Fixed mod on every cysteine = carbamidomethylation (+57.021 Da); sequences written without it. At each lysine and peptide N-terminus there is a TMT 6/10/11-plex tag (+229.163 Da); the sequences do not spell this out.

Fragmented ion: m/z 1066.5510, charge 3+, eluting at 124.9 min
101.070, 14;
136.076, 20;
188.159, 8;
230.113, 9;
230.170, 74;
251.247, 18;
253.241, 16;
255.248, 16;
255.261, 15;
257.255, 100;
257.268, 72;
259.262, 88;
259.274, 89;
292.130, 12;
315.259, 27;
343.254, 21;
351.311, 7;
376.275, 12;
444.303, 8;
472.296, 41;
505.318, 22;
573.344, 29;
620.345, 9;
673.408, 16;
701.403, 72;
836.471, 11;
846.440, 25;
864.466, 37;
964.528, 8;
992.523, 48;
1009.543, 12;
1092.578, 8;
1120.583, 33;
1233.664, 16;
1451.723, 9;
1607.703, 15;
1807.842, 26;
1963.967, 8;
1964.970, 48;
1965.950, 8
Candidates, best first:
* LETQYQQLPSSEITFSNRPEN(deam)EK, 0.99
Chemical formula: C134[13C]8H223N33[15N]2O48 | Calculated mass: 3196.6294 Da | Explained intensity: 55% | Bond coverage: 13 of 22 | Source protein: Vitellinogen open beta-sheet domain-containing protein (MGAL_10B011716, A0A8B6HL13) | Location: 1271-1293 | Taxon: Mytilus galloprovincialis | Measured neutral mass: 3196.631 Da
Annotation:
mz,ion
101.070,immonium Q
136.076,immonium Y
230.113,int(TQ)
230.170,cleaved tag
292.130,int(QY)
315.259,a1
343.254,b1
376.275,y1
444.303,a2
472.296,b2
505.318,y2
573.344,b3
620.345,y3
673.408,a4
701.403,b4
836.471,a5
846.440,y5
864.466,b5
964.528,a6
992.523,b6
1120.583,b7
1233.664,b8
1451.723,y10
1964.970,y15

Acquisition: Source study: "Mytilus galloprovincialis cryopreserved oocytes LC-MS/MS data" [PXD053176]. Derived from Mytilus galloprovincialis. Recorded for this sample: material: oocytes; multiplexed conditions: seawater control, DMSO 1.5 M, ethylene glycol 1.5 M, each cryoprotectant with flash freezing or monitored slow freezing; fraction: 3. The protease here was trypsin. Spectrometer: LTQ Orbitrap Elite.